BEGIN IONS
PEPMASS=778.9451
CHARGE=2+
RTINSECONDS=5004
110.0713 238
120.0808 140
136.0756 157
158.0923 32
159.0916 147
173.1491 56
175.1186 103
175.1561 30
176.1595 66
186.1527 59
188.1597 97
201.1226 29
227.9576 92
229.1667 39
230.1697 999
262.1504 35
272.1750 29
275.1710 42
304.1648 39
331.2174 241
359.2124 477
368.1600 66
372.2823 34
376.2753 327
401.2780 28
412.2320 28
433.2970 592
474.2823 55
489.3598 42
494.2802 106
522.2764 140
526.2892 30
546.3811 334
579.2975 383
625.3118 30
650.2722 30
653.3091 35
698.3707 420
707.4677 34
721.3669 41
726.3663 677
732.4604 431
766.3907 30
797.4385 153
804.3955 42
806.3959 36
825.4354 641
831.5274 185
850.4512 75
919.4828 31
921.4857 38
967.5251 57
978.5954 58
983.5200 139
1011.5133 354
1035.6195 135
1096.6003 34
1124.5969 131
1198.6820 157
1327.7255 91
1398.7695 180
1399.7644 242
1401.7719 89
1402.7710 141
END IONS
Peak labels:
y1+ 376.2753
y2+ 433.2970
y3+ 546.3811
y4+ 732.4604
y5+ 831.5274
y6+ 978.5954
y7+ 1035.6195
y8+ 1198.6820
b1+ 359.2124
b2+ 522.2764
b3+ 579.2975
b4+ 726.3663
b5+ 825.4354
b6+ 1011.5133
b7+ 1124.5969
a1+ 331.2174
a2+ 494.2802
a4+ 698.3707
a5+ 797.4385
a6+ 983.5200
a7+ 1096.6003
GFV internal 304.1648
YGF internal 368.1600
F immonium 120.0808
Y immonium 136.0756
W immonium 159.0916
cleaved tag 230.1697
Hits:
1) [TMT6plex]-EYGFVWIGK[TMT6plex], 99%
Mods: a TMT 6/10/11-plex tag on the N-terminus and a TMT 6/10/11-plex tag on K9
Elemental formula: C71[13C]8H115N13[15N]2O17
Calculated monoisotopic mass: 1555.8804 Da
Precursor mass error: -3.1 ppm
Explained intensity: 76%
Bonds covered: 8 of 8
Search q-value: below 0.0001
From protein: Staphylococcal nuclease domain-containing protein 1 (Tudor-SN, Q9W0S7)
Residues: 109-117
Organism: Drosophila melanogaster

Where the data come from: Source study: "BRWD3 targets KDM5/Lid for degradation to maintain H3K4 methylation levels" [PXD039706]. Species: Drosophila melanogaster. Recorded for this sample: material: embryos; time: 18-24 h after egg laying; extract: anti-HA immunoprecipitation; mixed conditions: BRWD3-HA IP and Oregon-R control IP, 3 replicates each. The enzyme used for digestion was trypsin. Precursors were fragmented using HCD; instrument: Orbitrap Fusion.